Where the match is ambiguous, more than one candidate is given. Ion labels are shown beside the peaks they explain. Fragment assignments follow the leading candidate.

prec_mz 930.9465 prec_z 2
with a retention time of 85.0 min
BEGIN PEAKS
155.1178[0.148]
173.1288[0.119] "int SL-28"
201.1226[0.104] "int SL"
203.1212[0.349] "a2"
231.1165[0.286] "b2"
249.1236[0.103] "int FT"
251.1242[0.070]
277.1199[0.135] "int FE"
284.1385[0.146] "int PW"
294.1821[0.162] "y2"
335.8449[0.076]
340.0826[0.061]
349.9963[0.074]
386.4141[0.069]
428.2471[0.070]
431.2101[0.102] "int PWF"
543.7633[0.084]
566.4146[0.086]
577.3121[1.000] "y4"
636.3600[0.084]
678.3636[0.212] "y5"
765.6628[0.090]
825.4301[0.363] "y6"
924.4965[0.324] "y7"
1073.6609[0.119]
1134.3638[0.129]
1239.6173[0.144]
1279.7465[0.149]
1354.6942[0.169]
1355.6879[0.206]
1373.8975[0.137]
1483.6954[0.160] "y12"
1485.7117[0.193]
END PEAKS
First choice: VMFEDDSLVFTPWFK 99%
Modified residues: none
Mass error: -1.1 ppm
Bond coverage: 7 of 14
Source protein: Isopentenyl-diphosphate delta-isomerase (IDI1, A0A1D8PLI2)
Location: 241-255
Protein's organism: Candida albicans
Neutral mass: 1859.878 Da
Residues the ladder does not order: V1-M2, E4-L8, P12-W13, F14-K15

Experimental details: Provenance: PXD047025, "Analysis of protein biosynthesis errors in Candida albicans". Origin (species): Candida albicans. Recorded for this sample: strain: T0; genotype: wild type; material: cells; medium: YPD; time: exponential phase (OD 1.0-1.5). Enzymatic digestion was performed using trypsin. Run on Q Exactive.